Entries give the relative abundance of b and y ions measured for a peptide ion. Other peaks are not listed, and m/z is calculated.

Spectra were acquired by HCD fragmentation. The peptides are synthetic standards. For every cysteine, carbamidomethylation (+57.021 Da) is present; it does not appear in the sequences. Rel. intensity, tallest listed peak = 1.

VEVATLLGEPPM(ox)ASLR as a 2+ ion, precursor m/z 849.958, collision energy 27
175.119;0.02 (y1)
229.118;0.13 (b2)
328.187;0.10 (b3)
375.235;0.02 (y3)
399.224;0.04 (b4)
446.272;0.02 (y4)
500.271;0.06 (b5)
613.356;0.13 (b6)
690.360;0.03 (y6)
726.440;0.07 (b7)
783.461;0.03 (b8)
787.413;1.00 (y7)
912.504;0.04 (b9)
916.456;0.16 (y8)
973.477;0.89 (y9)
1086.561;0.43 (y10)
1199.645;0.13 (y11)
1300.693;0.09 (y12)
1371.730;0.05 (y13)
1470.798;0.01 (y14)

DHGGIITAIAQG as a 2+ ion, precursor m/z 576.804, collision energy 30
204.098;0.43 (y2)
253.093;0.07 (b2)
275.135;0.25 (y3)
297.156;0.01 (b6++)
310.115;0.02 (b3)
347.680;0.05 (b7++)
367.136;0.07 (b4)
383.198;0.23 (b8++)
388.219;0.02 (y4)
439.740;0.19 (b9++)
475.259;0.06 (b10++)
480.220;0.24 (b5)
593.304;0.24 (b6)
694.352;0.19 (b7)
765.389;1.00 (b8)
878.473;0.52 (b9)
949.510;0.29 (b10)

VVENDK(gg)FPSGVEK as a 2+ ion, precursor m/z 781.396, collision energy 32
147.113;0.06 (y1)
199.144;0.25 (b2)
276.155;0.11 (y2)
328.187;0.07 (b3)
432.245;0.12 (y4)
442.230;0.03 (b4)
519.277;0.07 (y5)
557.257;0.03 (b5)
560.785;0.05 (y9++)
616.330;1.00 (y6)
617.807;0.05 (y10++)
682.328;0.07 (y11++)
763.398;0.45 (y7)
1005.536;0.15 (y8)
1120.563;0.14 (y9)
1234.606;0.14 (y10)
1363.649;0.16 (y11)

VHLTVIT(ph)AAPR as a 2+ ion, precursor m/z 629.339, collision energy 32
175.119;0.06 (y1)
237.135;1.00 (b2)
272.172;0.16 (y2)
343.209;0.07 (y3)
350.219;0.43 (b3)
414.246;0.17 (y4)
451.266;0.08 (b4)
550.335;0.06 (b5)
579.805;0.16 (y10++)
663.419;0.03 (b6)
708.344;0.03 (y6)
807.412;0.05 (y7)
908.460;0.20 (y8)
1021.544;0.23 (y9)

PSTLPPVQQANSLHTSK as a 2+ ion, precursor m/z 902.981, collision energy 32
185.092;0.05 (b2)
234.145;0.01 (y2)
286.140;0.30 (b3)
335.193;0.05 (y3)
399.224;0.07 (b4)
472.251;0.07 (y4)
496.277;0.02 (b5)
655.347;0.05 (y12++)
672.367;0.02 (y6)
703.873;1.00 (y13++)
786.410;0.03 (y7)
857.448;0.05 (y8)
985.506;0.05 (y9)
1113.565;0.02 (y10)
1212.633;0.02 (y11)
1309.686;0.18 (y12)
1406.739;0.78 (y13)

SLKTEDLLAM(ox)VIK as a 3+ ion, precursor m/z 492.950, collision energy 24
147.113;0.08 (y1)
201.123;0.06 (b2)
260.197;0.04 (y2)
289.173;0.08 (y5++)
329.218;0.01 (b3)
337.671;0.07 (b6++)
345.715;0.21 (y6++)
359.265;0.03 (y3)
394.213;0.05 (b7++)
402.257;0.02 (y7++)
450.755;0.02 (b8++)
486.274;0.02 (b9++)
506.301;0.14 (y4)
559.309;0.03 (b5)
559.792;0.04 (b10++)
577.338;1.00 (y5)
638.863;0.14 (y11++)
674.336;0.54 (b6)
690.422;0.44 (y6)
787.420;0.56 (b7)
803.506;0.02 (y7)
900.504;0.04 (b8)
971.541;0.01 (b9)
1118.576;0.01 (b10)

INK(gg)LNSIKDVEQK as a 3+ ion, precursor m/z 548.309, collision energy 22
147.113;0.05 (y1)
228.134;0.16 (b2)
275.171;0.14 (y2)
373.706;0.05 (y6++)
470.272;0.12 (b3)
503.282;0.05 (y4)
530.785;0.11 (y9++)
570.822;0.06 (b9++)
583.356;0.03 (b4)
587.327;0.30 (y10++)
618.309;0.06 (y5)
620.356;0.04 (b10++)
684.878;0.29 (b11++)
708.396;0.85 (y11++)
746.404;0.07 (y6)
748.907;0.06 (b12++)
765.418;1.00 (y12++)
897.515;0.04 (b7)